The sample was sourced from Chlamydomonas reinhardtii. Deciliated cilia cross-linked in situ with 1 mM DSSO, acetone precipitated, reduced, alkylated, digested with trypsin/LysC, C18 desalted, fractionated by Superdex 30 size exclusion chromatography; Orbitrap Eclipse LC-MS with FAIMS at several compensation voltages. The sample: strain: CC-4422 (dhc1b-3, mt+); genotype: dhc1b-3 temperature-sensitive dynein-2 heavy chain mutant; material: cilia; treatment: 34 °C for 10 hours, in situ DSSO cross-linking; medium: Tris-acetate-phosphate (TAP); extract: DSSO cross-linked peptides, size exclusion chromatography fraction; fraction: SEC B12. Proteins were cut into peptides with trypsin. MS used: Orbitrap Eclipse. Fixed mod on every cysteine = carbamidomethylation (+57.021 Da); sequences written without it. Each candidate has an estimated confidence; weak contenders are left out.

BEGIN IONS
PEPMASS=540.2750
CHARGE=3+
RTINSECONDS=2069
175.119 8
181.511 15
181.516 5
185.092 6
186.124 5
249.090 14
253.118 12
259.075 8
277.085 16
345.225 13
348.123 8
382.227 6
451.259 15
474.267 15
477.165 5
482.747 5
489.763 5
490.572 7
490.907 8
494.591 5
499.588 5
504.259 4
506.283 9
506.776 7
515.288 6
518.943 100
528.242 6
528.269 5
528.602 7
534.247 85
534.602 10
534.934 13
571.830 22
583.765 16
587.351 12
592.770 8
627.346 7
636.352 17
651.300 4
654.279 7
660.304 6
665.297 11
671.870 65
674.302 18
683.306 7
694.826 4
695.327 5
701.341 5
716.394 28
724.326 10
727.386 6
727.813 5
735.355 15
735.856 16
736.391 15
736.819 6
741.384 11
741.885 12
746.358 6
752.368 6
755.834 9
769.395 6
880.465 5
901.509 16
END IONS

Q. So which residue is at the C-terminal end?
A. Arginine, R.

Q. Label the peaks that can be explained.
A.
ion	m/z
y1 +R	175.119
y3 +AV	345.225
y4 +E	474.267
y5 +L	587.351
y6 +E	716.394
y8 +GK	901.509
y8++	451.259
y9++ +Q	515.288
y10++ +L	571.830
y11++ +E	636.352
y12++ +A	671.870
y13++ +E	736.391
b2 +M[+15.9949]E	277.085
b3 +A	348.123
b4 +E	477.165
y9-H2O++	506.283
y9-NH3++	506.776
y11-H2O++	627.346
y13-H2O++	727.386
b2-H2O	259.075
a2	249.090
precursor-CH4SO+++	518.943
precursor-NH3+++	534.602
precursor-NH3+++ iso1	534.934

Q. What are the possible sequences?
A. {"M[+15.9949]EAELQGKELEAVR": 0.99}